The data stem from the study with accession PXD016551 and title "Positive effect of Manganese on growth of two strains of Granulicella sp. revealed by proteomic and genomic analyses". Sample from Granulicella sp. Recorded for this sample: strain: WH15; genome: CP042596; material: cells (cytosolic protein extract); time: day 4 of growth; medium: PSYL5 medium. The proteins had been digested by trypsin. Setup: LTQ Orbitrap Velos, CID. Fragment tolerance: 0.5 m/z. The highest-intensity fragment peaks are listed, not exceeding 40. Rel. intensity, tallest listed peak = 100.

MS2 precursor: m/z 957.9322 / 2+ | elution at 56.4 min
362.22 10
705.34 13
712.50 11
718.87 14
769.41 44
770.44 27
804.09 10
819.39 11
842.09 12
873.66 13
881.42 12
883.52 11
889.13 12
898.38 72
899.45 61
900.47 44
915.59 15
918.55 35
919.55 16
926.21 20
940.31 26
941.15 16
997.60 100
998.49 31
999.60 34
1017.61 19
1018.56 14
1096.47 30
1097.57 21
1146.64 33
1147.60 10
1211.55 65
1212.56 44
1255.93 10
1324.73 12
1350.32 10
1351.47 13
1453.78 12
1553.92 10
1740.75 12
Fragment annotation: 362.22: b3, 712.50: y5, 769.41: y6, 770.44: y6 isotope, 819.39: b7, 842.09: y14++, 881.42: y7-NH3, 898.38: y7, 918.55: b8, 919.55: b8 isotope, 997.60: y8, 998.49: y8 isotope, 999.60: b9-H2O, 1017.61: b9, 1018.56: b9 isotope, 1096.47: y9, 1097.57: y9 isotope, 1146.64: b10, 1147.60: b10 isotope, 1211.55: y10, 1212.56: y10 isotope, 1324.73: y11, 1553.92: y13, 1740.75: b15
Possible identities:
1) TMETQLDVVEGM(ox)QFDR (0.99)
Formula: C79H127N21O30S2
Mass error: -0.0 ppm
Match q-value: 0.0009